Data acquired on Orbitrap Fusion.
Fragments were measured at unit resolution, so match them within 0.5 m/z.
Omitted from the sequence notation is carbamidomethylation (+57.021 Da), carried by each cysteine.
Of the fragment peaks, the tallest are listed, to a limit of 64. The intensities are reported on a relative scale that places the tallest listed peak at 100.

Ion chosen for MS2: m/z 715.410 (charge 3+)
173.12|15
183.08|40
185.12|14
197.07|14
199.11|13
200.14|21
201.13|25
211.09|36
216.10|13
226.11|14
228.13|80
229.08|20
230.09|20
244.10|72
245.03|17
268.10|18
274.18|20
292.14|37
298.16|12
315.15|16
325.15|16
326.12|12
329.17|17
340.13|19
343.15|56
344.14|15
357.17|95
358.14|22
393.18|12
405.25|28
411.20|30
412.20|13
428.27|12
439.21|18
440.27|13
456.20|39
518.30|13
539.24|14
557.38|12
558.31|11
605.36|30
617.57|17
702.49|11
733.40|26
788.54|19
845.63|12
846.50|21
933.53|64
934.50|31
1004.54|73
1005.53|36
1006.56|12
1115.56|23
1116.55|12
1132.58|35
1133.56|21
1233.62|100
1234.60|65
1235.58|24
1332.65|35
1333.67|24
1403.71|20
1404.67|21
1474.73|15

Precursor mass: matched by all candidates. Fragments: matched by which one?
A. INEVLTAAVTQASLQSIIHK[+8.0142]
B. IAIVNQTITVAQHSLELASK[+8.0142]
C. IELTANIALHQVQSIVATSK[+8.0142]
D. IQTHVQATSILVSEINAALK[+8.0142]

Best fit: A
Matched b and y ions: 19 for A, 4 for B, 3 for C and 3 for D.

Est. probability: 99%
Annotated peaks: {"a2": 200.14, "b2-NH3": 211.09, "b2": 228.13, "y2-H2O": 274.18, "y2": 292.14, "a3": 329.17, "b3-NH3": 340.13, "b3": 357.17, "b3 isotope": 358.14, "y3": 405.25, "b4": 456.20, "y4": 518.30, "y5": 605.36, "y11++": 617.57, "y13++": 702.49, "y6": 733.40, "y15++": 788.54, "y7": 846.50, "y8": 933.53, "y8 isotope": 934.50, "y9": 1004.54, "y9 isotope": 1005.53, "y10-NH3": 1115.56, "y10-NH3 isotope": 1116.55, "y10": 1132.58, "y10 isotope": 1133.56, "y11": 1233.62, "y11 isotope": 1234.60, "y12": 1332.65, "y12 isotope": 1333.67, "y13": 1403.71, "y13 isotope": 1404.67, "y14": 1474.73}